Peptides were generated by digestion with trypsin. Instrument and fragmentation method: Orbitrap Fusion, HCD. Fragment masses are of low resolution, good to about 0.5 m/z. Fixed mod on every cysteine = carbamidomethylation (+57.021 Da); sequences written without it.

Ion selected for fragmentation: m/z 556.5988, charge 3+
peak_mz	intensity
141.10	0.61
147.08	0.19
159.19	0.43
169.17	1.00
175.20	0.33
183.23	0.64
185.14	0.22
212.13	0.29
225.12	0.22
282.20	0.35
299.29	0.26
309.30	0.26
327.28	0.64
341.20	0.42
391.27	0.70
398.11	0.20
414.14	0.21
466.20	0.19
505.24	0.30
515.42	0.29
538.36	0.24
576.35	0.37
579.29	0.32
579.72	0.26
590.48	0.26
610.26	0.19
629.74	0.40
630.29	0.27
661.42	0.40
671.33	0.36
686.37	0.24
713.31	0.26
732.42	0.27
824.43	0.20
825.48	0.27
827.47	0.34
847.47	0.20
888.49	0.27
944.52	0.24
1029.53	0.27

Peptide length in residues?
18 residues in total.

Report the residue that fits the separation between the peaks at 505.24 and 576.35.
Delta = 71.11; match: alanine (A) (residue mass 71.04).

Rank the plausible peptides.
GAPALTGASDGGHAACVR
Assignment confidence: secure

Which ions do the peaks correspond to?
y13++ 629.74; y5+ 576.35; y8+ 827.47; y1+ 175.20; y12++ 579.29; y4+ 505.24; y10++ 515.42; y10+ 1029.53; y14++ 686.37

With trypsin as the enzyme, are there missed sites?
Zero.